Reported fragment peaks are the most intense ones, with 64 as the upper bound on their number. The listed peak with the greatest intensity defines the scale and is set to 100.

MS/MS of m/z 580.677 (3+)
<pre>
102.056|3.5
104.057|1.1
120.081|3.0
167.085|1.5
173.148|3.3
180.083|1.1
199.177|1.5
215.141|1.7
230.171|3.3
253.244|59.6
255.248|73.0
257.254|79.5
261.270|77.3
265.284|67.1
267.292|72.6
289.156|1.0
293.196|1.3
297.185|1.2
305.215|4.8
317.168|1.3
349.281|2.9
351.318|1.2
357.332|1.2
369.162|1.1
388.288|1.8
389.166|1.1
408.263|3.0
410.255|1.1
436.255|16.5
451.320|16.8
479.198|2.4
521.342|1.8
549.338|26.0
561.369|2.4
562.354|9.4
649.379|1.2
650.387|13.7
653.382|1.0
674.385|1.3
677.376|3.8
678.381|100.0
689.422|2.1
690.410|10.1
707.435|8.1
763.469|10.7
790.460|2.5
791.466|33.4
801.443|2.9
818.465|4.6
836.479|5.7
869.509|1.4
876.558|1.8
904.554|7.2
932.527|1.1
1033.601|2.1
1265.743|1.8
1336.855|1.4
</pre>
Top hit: (tmtpro)-MLEILEQQK(tmtpro)
Confidence in the match: 0.99
Modifications: a TMTpro tag on the N-terminus and a TMTpro tag on K9; Elemental formula: C65[13C]14H136N14[15N]4O22S; From protein: Uridine 5'-monophosphate synthase (Umps, G3GSP0); Position in protein: 179-187; Protein's organism: Cricetulus griseus; Observed mass: 1739.009 Da
Fragment assignments:
- b3, 678.381
- b4, 791.466
- b2, 549.338
- y1, 451.320
- b1, 436.255
- a3, 650.387
- a4, 763.469
- y3-NH3, 690.410
- y2-NH3, 562.354
- y3, 707.435
- b5, 904.554
- y4, 836.479
- intact tag, 305.215
- y4-H2O, 818.465
- imm E, 102.056
- a1, 408.263
- y2-H2O, 561.369
- y3-H2O, 689.422
- b6, 1033.601
- a2, 521.342
- a5, 876.558

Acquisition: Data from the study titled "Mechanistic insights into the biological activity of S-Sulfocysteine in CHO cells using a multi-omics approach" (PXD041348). Biological source: Cricetulus griseus. The sample: run type: fraction series; strain: CHO-K1 GS; material: cells; extract: tryptic peptides, high pH reversed-phase fraction; fraction: fraction 3. Protease: trypsin. Measurements were performed with timsTOF Pro as the instrument.